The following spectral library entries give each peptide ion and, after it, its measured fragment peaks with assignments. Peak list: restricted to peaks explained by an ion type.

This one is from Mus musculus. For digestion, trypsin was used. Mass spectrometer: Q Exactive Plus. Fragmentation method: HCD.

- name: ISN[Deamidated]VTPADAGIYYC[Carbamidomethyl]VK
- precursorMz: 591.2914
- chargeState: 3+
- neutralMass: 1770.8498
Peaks
129.102:50 = y1-H2O
130.086:28 = y1-NH3
133.043:20 = C(cam) immonium
136.076:97 = Y immonium
147.113:47 = y1
173.128:17 = a2
201.123:24 = b2
246.181:18 = y2
284.124:57 = PAD internal
298.138:15 = b3-H2O
316.150:24 = b3
355.161:16 = PADA internal
385.172:38 = TPAD internal
403.183:16 = SN[Deamidated]VT internal
406.211:50 = y3
412.179:12 = PADAG internal
487.163:28 = YYC[Carbamidomethyl] internal
498.255:26 = b5-H2O
516.267:16 = b5
525.262:10 = PADAGI internal
569.274:59 = y4
732.334:100 = y5
799.378:10 = b8
845.417:14 = y6
902.445:37 = y7
1088.503:11 = y9
How sure: 99%

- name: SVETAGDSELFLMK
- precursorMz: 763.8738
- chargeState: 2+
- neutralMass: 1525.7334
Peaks
120.081:18 = F immonium
129.102:30 = y1-H2O
130.086:18 = y1-NH3
147.112:30 = y1
159.112:100 = a2
169.097:8 = b2-H2O
187.107:48 = b2
213.087:15 = ET-H2O internal
231.097:7 = ET internal
261.159:9 = LF internal
278.152:17 = y2
316.150:9 = b3
391.236:16 = y3
399.184:9 = b4-H2O
417.200:7 = b4
538.306:19 = y4
651.388:11 = y5
867.466:19 = y7
982.491:12 = y8
1039.509:43 = y9
1110.546:24 = y10
1211.597:23 = y11
1340.634:13 = y12
How sure: 99%

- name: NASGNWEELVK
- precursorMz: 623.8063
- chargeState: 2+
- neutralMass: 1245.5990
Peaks
86.097:100 = L/I immonium
87.056:17 = a1
102.055:8 = E immonium
129.102:25 = y1-H2O
130.086:24 = y1-NH3
141.066:34 = AS-H2O internal
147.112:38 = y1
158.092:84 = a2
159.076:7 = AS internal
159.092:18 = W immonium
169.060:12 = b2-NH3
186.087:51 = b2
246.180:14 = y2
359.264:12 = y3
445.173:9 = WEE internal
488.306:15 = y4
617.349:17 = y5
803.427:16 = y6
917.465:7 = y7
974.489:23 = y8
1061.524:41 = y9
How sure: 99%

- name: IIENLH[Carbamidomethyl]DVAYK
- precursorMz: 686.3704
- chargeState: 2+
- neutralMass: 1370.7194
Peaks
102.055:11 = E immonium
110.071:18 = H immonium
129.102:51 = y1-H2O
130.086:35 = y1-NH3
136.076:57 = Y immonium
147.113:64 = y1
171.112:9 = VA internal
199.180:100 = a2
207.113:15 = AY-CO internal
227.175:38 = b2
235.107:13 = AY internal
243.135:8 = IE internal
244.092:12 = EN internal
310.176:32 = y2
356.219:7 = b3
357.175:8 = IEN internal
381.217:16 = y3
470.261:9 = b4
480.222:9 = H[Carbamidomethyl]DVA internal
480.284:14 = y4
508.764:9 = y8++
564.278:15 = y9-H2O++
573.283:28 = y9++
595.310:14 = y5
629.823:35 = y10++
789.388:37 = y6
892.452:20 = b7
902.471:11 = y7
991.523:18 = b8
1016.519:20 = y8
1062.559:26 = b9
1127.543:11 = y9-H2O
1145.558:56 = y9
1225.615:8 = b10
How sure: 90%